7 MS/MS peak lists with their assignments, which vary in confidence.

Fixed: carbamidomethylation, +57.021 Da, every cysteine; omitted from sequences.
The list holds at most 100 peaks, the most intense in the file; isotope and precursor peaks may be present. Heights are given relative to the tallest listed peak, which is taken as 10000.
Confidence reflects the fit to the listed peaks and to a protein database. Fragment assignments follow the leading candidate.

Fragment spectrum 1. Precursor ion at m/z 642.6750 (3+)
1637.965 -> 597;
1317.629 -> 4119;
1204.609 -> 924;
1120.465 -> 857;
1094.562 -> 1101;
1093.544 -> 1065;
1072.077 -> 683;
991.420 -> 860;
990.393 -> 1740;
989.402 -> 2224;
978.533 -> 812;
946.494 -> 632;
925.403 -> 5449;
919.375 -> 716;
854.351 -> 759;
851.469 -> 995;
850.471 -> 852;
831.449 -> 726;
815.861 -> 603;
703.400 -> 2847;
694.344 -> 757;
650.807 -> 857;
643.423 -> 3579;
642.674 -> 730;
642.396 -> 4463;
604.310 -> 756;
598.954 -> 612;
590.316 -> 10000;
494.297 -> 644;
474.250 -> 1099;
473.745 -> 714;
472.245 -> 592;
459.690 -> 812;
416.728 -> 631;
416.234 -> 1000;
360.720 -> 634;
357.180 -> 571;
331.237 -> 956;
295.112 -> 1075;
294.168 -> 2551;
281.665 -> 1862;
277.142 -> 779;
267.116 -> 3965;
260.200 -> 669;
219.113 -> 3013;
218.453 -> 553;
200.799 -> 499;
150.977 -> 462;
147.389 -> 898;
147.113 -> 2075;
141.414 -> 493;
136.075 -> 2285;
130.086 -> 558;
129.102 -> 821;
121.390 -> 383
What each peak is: 129.102 y_1-H2O, 130.086 y_1-NH3, 136.075 imm Y, 147.113 y_1, 260.200 y_2, 277.142 b_2-NH3, 294.168 b_2, 331.237 y_3, 416.234 b_7²⁺, 416.728 y_7-H2O²⁺, 473.745 b_8²⁺, 474.250 b_8²⁺ 13C, 494.297 y_4, 590.316 b_5, 650.807 b_11-NH3²⁺, 703.400 b_6, 831.449 b_7, 850.471 y_7, 851.469 y_7 13C, 946.494 b_8, 978.533 y_8, 1093.544 y_9, 1317.629 b_11
Leading candidate: HRPAQIQDQENIYAIK isolated at M+2 - almost certain
Intensity explained: 47% | Protein match: G2/mitotic-specific cyclin-B1 (LOC113496715, A0A7E5VU40) | Organism: Trichoplusia ni | Precursor neutral mass: 1925.003 Da (M+2 peak)

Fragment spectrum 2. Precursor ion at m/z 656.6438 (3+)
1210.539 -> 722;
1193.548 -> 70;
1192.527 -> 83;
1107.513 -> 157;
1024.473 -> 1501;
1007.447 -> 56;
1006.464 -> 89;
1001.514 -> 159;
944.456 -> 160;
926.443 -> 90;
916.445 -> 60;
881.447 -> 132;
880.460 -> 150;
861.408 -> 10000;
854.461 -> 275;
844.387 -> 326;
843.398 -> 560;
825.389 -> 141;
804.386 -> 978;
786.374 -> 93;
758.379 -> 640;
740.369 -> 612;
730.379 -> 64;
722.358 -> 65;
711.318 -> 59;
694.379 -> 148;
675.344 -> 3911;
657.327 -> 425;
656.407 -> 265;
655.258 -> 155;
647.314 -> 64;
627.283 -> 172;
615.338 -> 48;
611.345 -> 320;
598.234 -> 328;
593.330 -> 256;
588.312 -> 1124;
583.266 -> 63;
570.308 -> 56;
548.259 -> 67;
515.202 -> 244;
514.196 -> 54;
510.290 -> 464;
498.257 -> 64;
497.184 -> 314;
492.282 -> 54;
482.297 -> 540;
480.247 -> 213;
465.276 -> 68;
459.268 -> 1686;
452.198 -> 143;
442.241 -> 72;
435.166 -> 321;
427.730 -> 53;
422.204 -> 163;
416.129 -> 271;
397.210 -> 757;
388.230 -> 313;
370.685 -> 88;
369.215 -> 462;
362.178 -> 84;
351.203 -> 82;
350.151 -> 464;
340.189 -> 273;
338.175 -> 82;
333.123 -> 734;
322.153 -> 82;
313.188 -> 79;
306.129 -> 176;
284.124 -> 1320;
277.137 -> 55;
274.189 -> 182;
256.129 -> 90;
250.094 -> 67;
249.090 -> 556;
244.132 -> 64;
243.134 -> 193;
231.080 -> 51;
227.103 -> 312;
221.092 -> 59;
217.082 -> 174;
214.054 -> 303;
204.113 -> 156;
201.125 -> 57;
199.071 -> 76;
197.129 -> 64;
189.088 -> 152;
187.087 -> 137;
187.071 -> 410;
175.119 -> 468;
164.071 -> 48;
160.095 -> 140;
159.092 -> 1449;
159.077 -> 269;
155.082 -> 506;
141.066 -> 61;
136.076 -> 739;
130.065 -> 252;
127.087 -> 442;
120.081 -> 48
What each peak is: no ion series assigned
Leading candidate: no peptide assigned
Precursor neutral mass: 1966.910 Da

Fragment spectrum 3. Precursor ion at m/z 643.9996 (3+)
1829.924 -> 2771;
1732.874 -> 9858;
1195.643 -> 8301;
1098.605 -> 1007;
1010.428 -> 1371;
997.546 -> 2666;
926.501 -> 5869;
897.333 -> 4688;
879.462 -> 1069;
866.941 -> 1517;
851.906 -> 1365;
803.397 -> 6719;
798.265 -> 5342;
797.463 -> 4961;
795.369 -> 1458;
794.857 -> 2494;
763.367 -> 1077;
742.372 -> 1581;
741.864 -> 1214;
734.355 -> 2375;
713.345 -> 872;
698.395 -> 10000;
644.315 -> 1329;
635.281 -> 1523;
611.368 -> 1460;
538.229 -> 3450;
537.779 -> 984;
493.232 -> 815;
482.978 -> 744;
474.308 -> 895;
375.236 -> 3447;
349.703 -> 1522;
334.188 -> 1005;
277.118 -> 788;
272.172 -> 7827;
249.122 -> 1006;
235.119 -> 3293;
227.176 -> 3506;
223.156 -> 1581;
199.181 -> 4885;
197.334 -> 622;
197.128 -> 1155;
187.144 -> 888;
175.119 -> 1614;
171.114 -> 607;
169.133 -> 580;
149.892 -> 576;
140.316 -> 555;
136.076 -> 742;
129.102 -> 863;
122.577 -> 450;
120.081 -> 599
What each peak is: 169.133 a_2, 175.119 y_1, 197.128 b_2, 235.119 int(PH), 334.188 b_3, 349.703 y_6²⁺, 375.236 y_3, 474.308 y_4, 493.232 b_10-H2O²⁺, 611.368 y_5, 635.281 int(PHIDGD), 698.395 y_6, 734.355 b_7, 741.864 y_14²⁺, 742.372 y_14²⁺ 13C, 797.463 y_7, 866.941 y_16²⁺, 926.501 y_8, 997.546 y_9, 1098.605 y_10, 1195.643 y_11, 1732.874 y_16, 1829.924 y_17
Leading candidate: VPHIDGDPTAEVSHVSLR isolated at M+1 - almost certain
Intensity explained: 54% | Precursor neutral mass: 1928.977 Da (M+1 peak)

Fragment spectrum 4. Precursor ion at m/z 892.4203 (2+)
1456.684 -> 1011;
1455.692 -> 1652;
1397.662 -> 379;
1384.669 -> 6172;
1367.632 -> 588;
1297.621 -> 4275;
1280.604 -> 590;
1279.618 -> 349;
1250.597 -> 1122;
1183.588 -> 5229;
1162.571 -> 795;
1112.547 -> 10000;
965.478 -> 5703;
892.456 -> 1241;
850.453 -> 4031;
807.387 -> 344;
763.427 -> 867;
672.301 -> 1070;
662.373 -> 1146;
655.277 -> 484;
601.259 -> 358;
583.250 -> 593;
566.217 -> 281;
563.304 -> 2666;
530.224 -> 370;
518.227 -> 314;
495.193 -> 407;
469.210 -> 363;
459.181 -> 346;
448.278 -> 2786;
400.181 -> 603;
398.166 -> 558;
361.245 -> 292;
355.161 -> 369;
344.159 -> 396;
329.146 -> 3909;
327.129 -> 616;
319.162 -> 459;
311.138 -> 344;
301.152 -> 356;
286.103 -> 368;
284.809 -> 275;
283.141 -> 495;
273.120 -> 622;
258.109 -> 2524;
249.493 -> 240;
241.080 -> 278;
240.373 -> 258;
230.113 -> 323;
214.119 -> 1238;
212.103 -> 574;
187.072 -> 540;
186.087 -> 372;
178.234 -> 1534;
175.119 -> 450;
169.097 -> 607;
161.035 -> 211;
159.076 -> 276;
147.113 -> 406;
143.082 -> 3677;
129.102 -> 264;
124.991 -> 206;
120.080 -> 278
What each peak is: 120.080 imm F, 129.102 y_1-H2O, 143.082 b_2, 147.113 y_1, 159.076 int(AS), 186.087 int(NA), 187.072 int(AD), 214.119 b_3, 258.109 int(AAD), 273.120 int(ASN), 301.152 a_4, 311.138 b_4-H2O, 329.146 b_4, 344.159 int(ASNA), 361.245 y_3, 400.181 b_5, 448.278 y_4, 469.210 b_6-H2O, 563.304 y_5, 583.250 b_7-H2O, 601.259 b_7, 655.277 b_8-NH3, 662.373 y_6, 672.301 b_8, 763.427 y_7, 850.453 y_8, 965.478 y_9, 1112.547 y_10, 1183.588 y_11, 1279.618 y_12-H2O, 1280.604 y_12-NH3, 1297.621 y_12, 1367.632 y_13-NH3, 1384.669 y_13, 1455.692 y_14, 1456.684 y_14 13C
Leading candidate: AAADASNAFN[+0.9840]STVDSTLK - almost certain
Intensity explained: 83% | Protein match: Perilipin-4-like isoform X1 (LOC113502218, A0A7E5WFK9) | Organism: Trichoplusia ni | Precursor neutral mass: 1782.826 Da

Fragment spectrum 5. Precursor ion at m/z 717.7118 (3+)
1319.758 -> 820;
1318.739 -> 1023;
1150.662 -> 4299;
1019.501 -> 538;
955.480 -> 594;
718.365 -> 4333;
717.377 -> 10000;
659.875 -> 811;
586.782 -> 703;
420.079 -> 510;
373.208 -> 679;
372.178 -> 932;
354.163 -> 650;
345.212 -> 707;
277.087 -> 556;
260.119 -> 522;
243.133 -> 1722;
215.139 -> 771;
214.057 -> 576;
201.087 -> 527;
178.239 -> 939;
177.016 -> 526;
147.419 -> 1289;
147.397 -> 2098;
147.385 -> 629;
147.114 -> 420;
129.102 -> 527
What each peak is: 129.102 y_1-H2O, 147.114 y_1, 201.087 int(AE), 215.139 a_2, 243.133 b_2, 277.087 int(EM[+15.9949]), 354.163 b_3-H2O, 372.178 b_3, 659.875 y_12²⁺, 717.377 precursor³⁺, 1150.662 y_10, 1318.739 y_12
Leading candidate: IEELAEM[+15.9949]PAPTAIHENIKK isolated at M+1 - highly likely
Intensity explained: 59% | Protein match: 39S ribosomal protein L37, mitochondrial (LOC113504867, A0A7E5WS78) | Organism: Trichoplusia ni | Precursor neutral mass: 2150.114 Da (M+1 peak)

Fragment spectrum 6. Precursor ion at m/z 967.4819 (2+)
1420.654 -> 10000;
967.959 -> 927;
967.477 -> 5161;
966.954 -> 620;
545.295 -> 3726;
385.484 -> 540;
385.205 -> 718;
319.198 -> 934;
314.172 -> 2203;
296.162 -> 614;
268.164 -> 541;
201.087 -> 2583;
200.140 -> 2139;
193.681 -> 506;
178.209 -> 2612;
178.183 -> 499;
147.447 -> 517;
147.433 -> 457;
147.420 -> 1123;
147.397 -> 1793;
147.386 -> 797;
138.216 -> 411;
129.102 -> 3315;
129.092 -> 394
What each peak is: 129.102 y_1-H2O, 200.140 int(AK), 201.087 b_2, 296.162 b_3-H2O, 314.172 b_3, 319.198 y_3, 385.205 b_4, 545.295 y_5, 1420.654 y_13
Leading candidate: EAIAKPNEGTTFEPEATK isolated at M+1 - highly likely
Intensity explained: 61% | Protein match: Uncharacterized protein LOC113508942 isoform X1 (LOC113508942, A0A7E5X5Q3) | Organism: Trichoplusia ni | Precursor neutral mass: 1932.949 Da (M+1 peak)

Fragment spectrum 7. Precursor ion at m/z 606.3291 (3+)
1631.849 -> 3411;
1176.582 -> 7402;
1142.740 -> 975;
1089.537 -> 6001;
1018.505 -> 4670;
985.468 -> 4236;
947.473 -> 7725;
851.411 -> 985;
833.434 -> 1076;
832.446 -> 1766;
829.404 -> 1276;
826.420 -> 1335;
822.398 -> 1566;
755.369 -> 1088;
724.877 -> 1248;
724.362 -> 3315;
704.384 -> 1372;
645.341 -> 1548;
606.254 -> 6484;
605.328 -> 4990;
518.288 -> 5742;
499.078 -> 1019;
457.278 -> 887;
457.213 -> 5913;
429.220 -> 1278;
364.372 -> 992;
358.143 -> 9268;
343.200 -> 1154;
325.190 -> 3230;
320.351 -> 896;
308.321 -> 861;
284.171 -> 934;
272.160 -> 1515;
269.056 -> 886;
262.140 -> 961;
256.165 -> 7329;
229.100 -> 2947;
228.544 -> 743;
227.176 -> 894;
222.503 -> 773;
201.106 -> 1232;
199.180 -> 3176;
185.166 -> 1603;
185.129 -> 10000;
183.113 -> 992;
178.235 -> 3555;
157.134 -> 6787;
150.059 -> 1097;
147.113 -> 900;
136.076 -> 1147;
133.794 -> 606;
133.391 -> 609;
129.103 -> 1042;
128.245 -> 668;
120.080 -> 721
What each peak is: 129.103 y_1-H2O, 147.113 y_1, 157.134 a_2, 185.129 b_2, 256.165 b_3, 272.160 int(ALS), 284.171 y_2, 343.200 int(AALS), 518.288 y_4, 645.341 y_13²⁺, 704.384 y_6, 724.362 y_15²⁺, 826.420 b_18-H2O²⁺, 832.446 y_8, 947.473 y_9, 1018.505 y_10, 1089.537 y_11, 1176.582 y_12, 1631.849 y_17
Leading candidate: LAALSALSAADGAVSPHHK isolated at M+1 - almost certain
Intensity explained: 51% | Protein match: Transport and Golgi organization protein 1 isoform X1 (LOC113497733, A0A7E5VY16) | Organism: Trichoplusia ni | Precursor neutral mass: 1815.965 Da (M+1 peak)

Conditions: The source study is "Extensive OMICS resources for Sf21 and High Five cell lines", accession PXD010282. Organisms in this study: Spodoptera frugiperda and Trichoplusia ni. Enzymatic digestion was performed using trypsin. Fragment m/z values are singly charged equivalents where a charge could be assigned, and as recorded otherwise.